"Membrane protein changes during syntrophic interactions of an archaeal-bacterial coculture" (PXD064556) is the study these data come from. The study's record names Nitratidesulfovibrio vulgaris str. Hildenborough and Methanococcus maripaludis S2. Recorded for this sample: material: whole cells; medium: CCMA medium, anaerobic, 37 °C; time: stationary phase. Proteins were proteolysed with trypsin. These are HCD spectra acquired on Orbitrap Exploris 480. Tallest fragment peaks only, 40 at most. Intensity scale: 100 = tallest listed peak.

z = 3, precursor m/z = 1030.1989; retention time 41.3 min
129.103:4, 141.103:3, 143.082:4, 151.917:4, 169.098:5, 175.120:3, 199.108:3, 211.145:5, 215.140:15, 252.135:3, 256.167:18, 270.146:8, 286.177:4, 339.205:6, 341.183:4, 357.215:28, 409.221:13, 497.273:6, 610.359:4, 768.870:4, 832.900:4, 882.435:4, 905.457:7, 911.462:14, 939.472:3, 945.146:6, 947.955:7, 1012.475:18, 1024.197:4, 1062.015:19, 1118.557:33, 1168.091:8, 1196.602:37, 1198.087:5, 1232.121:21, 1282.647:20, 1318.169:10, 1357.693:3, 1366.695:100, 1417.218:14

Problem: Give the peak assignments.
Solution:
* 175.120 = y1
* 409.221 = y3
* 768.870 = y14++
* 832.900 = y15++
* 882.435 = y16++
* 947.955 = y17++
* 1012.475 = y18++
* 1062.015 = y19++
* 1118.557 = y20++
* 1168.091 = y21++
* 1196.602 = y22++
* 1232.121 = y23++
* 1282.647 = y24++
* 1318.169 = y25++
* 1366.695 = y26++
* 1417.218 = y27++
* 945.146 = y27+++
* 143.082 = b2
* 256.167 = b3
* 357.215 = b4
* 1357.693 = y26-H2O++
* 339.205 = b4-H2O
* 1024.197 = precursor-H2O+++
* 141.103 = int(PA-CO)
* 169.098 = int(PA)
* 199.108 = int(TP)
* 215.140 = int(IT)
* 252.135 = int(TPA-H2O)
* 270.146 = int(TPA)
* 286.177 = int(AIT)
* 341.183 = int(PATA)
* 497.273 = int(PATAGV)

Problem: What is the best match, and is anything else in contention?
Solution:
  AAITPATAGVLVEMVQGEGGVRPMTQDYAR (99%)